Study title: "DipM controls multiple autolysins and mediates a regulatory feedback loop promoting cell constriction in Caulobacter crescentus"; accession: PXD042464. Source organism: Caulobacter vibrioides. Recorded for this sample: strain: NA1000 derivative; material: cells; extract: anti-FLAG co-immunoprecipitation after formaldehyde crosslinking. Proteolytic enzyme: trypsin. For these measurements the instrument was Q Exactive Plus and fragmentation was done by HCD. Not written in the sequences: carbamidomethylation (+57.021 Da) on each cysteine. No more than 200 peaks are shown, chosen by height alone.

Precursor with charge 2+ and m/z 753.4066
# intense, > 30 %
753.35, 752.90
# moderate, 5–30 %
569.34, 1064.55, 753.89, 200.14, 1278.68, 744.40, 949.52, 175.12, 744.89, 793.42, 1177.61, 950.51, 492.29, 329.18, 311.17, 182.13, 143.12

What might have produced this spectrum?
QVTIDGVSHPLSPR, probability 99%

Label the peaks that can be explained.
175.12 y_1, 200.14 a_2, 311.17 b_3-H2O, 329.18 b_3, 569.34 y_5, 744.40 precursor-H2O²⁺, 744.89 precursor-H2O²⁺ iso1, 793.42 y_7, 949.52 y_9, 1064.55 y_10, 1177.61 y_11, 1278.68 y_12

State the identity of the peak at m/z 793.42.
m/z: 793.42 | Ion: y_7 | Description: the last 7 residues (SHPLSPR), charge 1+

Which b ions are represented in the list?
b3.

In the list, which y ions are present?
y1, y5, y7, y9, y10, y11 and y12.